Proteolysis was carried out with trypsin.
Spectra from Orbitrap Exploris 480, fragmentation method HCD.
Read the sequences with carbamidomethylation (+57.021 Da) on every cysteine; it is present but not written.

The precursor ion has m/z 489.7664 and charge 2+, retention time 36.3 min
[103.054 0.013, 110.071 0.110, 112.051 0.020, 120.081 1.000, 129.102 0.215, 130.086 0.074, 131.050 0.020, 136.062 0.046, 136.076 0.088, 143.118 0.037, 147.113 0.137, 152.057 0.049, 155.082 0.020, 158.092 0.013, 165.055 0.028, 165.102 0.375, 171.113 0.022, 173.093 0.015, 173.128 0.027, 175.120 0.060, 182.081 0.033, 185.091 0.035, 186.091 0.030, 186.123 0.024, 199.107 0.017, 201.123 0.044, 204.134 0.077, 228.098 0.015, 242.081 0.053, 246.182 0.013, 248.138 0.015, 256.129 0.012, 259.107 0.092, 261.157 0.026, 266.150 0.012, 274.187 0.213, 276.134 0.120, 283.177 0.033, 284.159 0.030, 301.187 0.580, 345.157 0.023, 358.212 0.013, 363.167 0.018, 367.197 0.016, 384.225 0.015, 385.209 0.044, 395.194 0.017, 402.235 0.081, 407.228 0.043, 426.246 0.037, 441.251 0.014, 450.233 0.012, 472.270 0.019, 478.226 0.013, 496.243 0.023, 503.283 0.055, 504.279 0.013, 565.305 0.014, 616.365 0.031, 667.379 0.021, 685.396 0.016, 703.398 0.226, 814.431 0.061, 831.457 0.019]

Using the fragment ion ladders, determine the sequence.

Since the precursor at m/z 489.7664 has charge 2+, its neutral mass is 977.518 Da.

y ladder, starting at 19.018 for water plus a proton, read from the C-terminus:
y1 147.113: +128.095 = K
y2 204.134: +57.021 = G
y3 301.187: +97.053 = P
y4 402.235: +101.048 = T
y5 503.283: +101.048 = T
y6 616.365: +113.082 = L/I
y7 703.398: +87.033 = S
y8 831.457: +128.059 = Q
Going from the last y ion to the whole peptide (MH+): 147.07 = F

Start at 1.007 (a proton) and follow the b series from the N-terminus:
b2 276.134: +275.127 = perhaps F + Q, or K + M(+15.99) (order unknown)
b3 363.167: +87.033 = S

Spectrum assigned to FQSLTTPGK (calc. 977.518 Da). Telling L from I takes more than these masses.

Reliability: 99%
Fragment annotation: 120.081: immonium F, 129.102: y1-H2O, 130.086: y1-NH3, 147.113: y1, 155.082: internal PG, 171.113: internal TP-CO, 173.128: internal SL-CO, 186.123: y2-H2O, 199.107: internal TP, 201.123: internal SL, 204.134: y2, 248.138: a2, 256.129: internal TPG, 259.107: b2-NH3, 276.134: b2, 283.177: y3-H2O, 284.159: y3-NH3, 301.187: y3, 345.157: b3-H2O, 363.167: b3, 384.225: y4-H2O, 385.209: y4-NH3, 402.235: y4, 407.228: y8-H2O++, 503.283: y5, 616.365: y6, 703.398: y7, 814.431: y8-NH3, 831.457: y8